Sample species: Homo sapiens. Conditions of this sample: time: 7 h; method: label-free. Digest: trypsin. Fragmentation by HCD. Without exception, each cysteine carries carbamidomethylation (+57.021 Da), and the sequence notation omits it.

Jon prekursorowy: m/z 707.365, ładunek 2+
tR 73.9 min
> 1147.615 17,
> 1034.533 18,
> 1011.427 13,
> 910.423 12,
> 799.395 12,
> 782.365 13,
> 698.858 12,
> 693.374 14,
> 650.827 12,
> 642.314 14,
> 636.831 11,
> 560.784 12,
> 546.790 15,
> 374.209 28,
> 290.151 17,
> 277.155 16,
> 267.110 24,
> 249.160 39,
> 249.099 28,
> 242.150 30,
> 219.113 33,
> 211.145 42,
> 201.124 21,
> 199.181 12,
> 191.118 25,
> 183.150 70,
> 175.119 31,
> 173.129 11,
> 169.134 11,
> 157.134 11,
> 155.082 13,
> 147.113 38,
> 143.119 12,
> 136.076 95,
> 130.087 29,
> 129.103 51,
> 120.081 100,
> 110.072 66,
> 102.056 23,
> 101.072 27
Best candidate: EHIDNFLEQLR (confidence 0.90)
Mods: none | Formula: C62H96N18O20 | Precursor neutral mass: 1412.715 Da
Marked peaks: 101.072: Imm-Q | 102.056: a1 | 110.072: Imm-H | 120.081: Imm-F | 175.119: y1 | 249.099: b2-H2O | 267.110: b2 | 698.858: precursor-NH3 2+ | 1034.533: y8 | 1147.615: y9